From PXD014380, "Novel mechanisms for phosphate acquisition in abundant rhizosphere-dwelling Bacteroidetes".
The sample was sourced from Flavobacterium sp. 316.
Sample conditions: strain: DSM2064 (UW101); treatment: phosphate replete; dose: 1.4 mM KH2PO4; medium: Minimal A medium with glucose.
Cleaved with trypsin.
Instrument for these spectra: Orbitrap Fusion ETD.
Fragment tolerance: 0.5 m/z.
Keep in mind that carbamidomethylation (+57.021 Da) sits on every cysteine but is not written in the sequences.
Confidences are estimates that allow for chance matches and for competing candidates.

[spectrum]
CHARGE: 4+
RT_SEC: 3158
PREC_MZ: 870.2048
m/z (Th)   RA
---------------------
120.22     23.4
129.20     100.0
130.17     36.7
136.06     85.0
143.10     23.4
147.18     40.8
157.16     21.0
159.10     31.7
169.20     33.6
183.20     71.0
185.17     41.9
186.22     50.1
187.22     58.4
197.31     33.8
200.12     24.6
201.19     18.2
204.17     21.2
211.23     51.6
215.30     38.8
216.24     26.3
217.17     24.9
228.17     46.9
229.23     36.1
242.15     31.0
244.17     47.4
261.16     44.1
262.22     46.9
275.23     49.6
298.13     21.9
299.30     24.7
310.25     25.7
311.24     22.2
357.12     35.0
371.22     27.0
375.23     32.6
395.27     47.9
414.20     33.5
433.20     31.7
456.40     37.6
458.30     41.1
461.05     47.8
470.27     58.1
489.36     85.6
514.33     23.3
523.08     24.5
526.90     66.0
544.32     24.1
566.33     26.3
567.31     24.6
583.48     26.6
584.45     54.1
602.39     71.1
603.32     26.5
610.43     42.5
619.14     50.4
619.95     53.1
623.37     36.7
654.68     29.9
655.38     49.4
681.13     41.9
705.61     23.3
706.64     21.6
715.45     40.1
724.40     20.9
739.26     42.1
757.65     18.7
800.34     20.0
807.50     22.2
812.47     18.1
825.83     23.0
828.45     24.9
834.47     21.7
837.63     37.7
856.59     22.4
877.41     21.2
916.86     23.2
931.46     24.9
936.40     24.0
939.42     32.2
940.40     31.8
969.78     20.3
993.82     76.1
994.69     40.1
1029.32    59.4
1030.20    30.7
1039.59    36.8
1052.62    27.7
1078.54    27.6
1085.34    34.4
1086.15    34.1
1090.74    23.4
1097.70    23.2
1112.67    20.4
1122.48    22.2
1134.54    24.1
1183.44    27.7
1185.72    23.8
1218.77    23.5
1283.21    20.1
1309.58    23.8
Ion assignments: 129.20 [y1-H2O]; 136.06 [imm(Y)]; 147.18 [y1]; 262.22 [y2]; 275.23 [b2]; 371.22 [b3-H2O]; 375.23 [y3]; 470.27 [b8++]; 489.36 [y4]; 526.90 [b9++]; 602.39 [y5]; 603.32 [y5 iso1]; 623.37 [b5]; 715.45 [y6]; 724.40 [b6]; 807.50 [b7-H2O]; 825.83 [b16++]; 828.45 [y7]; 939.42 [b8]; 993.82 [y18++]; 1029.32 [y19++]; 1052.62 [b9]
Sequences that fit:
* HHNAYTTNLNAAIAGTDLEGKTIENILINLDK (prob. 99%)
Modifications: none
Theoretical neutral mass: 3476.7900 Da
Precursor mass error: +0.0 ppm
Intensity explained: 30%
Cleavages seen: 15 of 31
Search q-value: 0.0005